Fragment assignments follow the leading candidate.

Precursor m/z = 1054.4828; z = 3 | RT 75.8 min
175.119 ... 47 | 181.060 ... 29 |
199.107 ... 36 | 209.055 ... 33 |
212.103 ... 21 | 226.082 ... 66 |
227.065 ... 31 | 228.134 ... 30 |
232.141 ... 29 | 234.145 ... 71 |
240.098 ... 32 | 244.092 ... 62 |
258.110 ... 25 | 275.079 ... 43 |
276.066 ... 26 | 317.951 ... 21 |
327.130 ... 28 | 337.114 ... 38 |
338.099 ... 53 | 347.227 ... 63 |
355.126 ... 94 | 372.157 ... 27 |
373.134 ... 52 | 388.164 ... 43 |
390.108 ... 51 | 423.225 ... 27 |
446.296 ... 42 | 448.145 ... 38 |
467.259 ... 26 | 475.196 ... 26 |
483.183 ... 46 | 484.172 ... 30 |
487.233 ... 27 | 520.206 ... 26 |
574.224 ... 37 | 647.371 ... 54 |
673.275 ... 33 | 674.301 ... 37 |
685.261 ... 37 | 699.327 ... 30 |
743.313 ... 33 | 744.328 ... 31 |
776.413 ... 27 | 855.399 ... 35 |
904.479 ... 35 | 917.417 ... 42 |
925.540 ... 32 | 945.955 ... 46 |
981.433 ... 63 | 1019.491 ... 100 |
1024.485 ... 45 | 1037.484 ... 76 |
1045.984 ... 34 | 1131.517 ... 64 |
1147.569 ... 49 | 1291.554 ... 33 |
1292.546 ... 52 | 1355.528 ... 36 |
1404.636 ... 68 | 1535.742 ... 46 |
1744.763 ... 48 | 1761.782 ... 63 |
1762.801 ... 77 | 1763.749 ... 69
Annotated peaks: y2+ +SK (234.145), y3+ +L (347.227), y4+ +V (446.296), y6+ +SN (647.371), y7+ +E (776.413), y8+ +Q (904.479), y9+ +D (1019.491), y10+ +Q (1147.569), y15+ (1761.782), b2+ +EN (244.092), b3+ +E (373.134), y15-NH3+ (1744.763), b2-H2O+ (226.082), b2-NH3+ (227.065), b3-H2O+ (355.126), b4-H2O+ (483.183), b4-NH3+ (484.172), b22-H2O++ (1292.546), internal-C(+57.02)NI (388.164), internal-DC(+57.02)N (390.108), internal-C(+57.02)NIV (487.233)
First choice: ENEQADC(+57.02)NIVVKPEDSWQDQESNVLSK (90%)
Precursor error: +0.3 ppm
Intensity explained: 40%
From protein: Dihydropteridine reductase (g.10888, A0A1B6F143)
Location: 38-64
Residues the ladder does not order: E1-N2, Q4-K12, P13-W17, S22-N23, S26-K27

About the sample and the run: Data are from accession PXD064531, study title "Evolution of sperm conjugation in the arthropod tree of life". The study traces how sperm conjugation evolved across arthropods and uses comparative proteomics of spermatostyles (sperm conjugate structures) from true bugs to test for molecular convergence with beetles. Spermatostyles pooled from several males were prepared in two replicate samples per species, each split into four gel slices. Conditions of this sample: organism: Cuerna striata; material: spermatostyles (pooled from several males); extract: SDS-PAGE gel slice, in-gel tryptic digest; fraction: gel slice 4. enzyme=trypsin. Instrument = Orbitrap Fusion Lumos.